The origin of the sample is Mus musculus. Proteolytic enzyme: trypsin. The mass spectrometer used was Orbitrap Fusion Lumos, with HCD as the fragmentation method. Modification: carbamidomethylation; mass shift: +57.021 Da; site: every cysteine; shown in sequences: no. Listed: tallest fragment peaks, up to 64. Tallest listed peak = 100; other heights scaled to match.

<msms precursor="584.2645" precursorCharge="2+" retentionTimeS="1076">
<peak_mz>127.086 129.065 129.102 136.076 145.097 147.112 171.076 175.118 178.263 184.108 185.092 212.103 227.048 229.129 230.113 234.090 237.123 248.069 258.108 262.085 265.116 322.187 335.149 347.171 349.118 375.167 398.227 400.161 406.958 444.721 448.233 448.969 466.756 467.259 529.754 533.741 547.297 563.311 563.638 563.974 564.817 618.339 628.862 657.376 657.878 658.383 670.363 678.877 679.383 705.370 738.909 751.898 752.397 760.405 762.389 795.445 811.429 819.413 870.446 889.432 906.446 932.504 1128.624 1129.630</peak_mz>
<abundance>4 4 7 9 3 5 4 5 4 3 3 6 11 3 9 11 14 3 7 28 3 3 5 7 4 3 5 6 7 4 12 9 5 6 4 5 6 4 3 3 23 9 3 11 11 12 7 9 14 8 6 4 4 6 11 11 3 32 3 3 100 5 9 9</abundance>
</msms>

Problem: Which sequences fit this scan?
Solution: TCSGGSAVLCR, 99%

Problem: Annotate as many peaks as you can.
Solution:
- 175.118: y1 +R
- 335.149: y2 +C
- 448.233: y3 +L
- 547.297: y4 +V
- 618.339: y5 +A
- 705.370: y6 +S
- 762.389: y7 +G
- 819.413: y8 +G
- 906.446: y9 +S
- 533.741: y10(2+) +C
- 262.085: b2 +TC
- 349.118: b3 +S
- 444.721: y9-18(2+)
- 234.090: a2
- 248.069: int CS

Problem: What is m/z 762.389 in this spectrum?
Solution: m/z 762.389 is identified as y7, representing the last 7 residues (GSAVLCR), charge 1+.

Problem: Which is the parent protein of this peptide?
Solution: Prosaposin (Psap, Q61207), residues 24 to 34.

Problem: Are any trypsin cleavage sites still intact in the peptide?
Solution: It has none.